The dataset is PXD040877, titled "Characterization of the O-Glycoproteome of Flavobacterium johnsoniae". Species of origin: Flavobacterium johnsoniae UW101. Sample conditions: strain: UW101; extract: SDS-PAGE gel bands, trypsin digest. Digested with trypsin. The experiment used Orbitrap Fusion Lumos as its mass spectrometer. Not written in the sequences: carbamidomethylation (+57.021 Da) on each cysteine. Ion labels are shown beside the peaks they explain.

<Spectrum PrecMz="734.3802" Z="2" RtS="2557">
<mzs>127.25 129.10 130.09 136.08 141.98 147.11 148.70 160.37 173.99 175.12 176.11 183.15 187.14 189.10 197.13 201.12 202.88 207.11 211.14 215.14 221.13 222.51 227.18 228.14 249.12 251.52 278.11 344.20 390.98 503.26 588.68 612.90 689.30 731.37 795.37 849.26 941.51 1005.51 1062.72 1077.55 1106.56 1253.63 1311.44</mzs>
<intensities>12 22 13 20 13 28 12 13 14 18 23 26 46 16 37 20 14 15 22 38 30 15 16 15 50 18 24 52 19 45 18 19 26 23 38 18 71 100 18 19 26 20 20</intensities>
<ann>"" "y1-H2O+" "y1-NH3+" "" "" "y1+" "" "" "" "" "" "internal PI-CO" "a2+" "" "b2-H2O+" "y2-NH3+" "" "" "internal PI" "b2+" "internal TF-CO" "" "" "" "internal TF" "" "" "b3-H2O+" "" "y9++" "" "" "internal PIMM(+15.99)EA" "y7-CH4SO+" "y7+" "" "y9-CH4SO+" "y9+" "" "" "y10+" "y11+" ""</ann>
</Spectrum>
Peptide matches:
1. LTFTPIMM(+15.99)EAVAK: possible
2. LTFTPIM(+15.99)MEAVAK: unlikely
The peaks do not settle the modification site.
Protein: Dihydrolipoamide acetyltransferase component of pyruvate dehydrogenase complex (Fjoh_4988, A5F9X8) | Residues: 274-286 | Organism: Flavobacterium johnsoniae